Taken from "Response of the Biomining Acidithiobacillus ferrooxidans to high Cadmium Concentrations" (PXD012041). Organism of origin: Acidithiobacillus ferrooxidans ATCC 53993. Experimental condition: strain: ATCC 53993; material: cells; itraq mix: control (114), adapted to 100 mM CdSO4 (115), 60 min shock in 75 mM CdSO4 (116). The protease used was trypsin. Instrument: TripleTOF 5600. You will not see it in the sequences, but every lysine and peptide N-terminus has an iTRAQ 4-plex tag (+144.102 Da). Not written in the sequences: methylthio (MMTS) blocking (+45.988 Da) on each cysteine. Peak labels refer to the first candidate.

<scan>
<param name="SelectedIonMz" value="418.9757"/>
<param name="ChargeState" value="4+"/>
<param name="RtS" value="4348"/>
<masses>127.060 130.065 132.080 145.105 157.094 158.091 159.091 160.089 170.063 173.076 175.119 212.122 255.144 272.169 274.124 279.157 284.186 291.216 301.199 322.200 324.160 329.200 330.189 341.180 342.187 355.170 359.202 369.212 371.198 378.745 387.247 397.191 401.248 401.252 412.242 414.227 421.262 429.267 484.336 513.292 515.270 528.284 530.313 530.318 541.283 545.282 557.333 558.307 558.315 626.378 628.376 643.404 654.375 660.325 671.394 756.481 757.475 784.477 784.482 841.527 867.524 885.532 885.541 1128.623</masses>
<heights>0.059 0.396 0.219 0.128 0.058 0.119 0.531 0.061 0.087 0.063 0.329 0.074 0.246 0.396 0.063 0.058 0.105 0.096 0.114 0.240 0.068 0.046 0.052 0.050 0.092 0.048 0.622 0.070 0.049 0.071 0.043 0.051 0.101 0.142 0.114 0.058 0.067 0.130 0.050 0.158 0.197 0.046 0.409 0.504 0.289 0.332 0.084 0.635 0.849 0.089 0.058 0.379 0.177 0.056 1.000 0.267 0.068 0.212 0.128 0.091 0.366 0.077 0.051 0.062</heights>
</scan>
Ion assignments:
mz,ion
175.12,y1
272.17,y2
359.20,y3
545.28,y4
429.27,b2
558.32,b3
671.39,b4
784.48,b5
885.53,b6
1128.62,b9
158.09,y1-NH3
255.14,y2-NH3
412.24,b2-NH3
541.28,b3-NH3
654.38,b4-NH3
867.52,b6-H2O
530.32,a3
643.40,a4
756.48,a5
159.09,W immonium
Peptide matches: {"RQELITAGDWSPR": "near certain, 99%"}
Mods: only the fixed ones
Molecular formula: C70[13C]3H117N22[15N]O22
Error: -4.6 ppm
Share of listed intensity explained: 58%
Backbone bonds with an ion: 9 of 12
Protein's organism: Acidithiobacillus ferrooxidans
Measured neutral mass: 1671.874 Da
Order not fixed by the main ion series: R1-Q2, A7-D9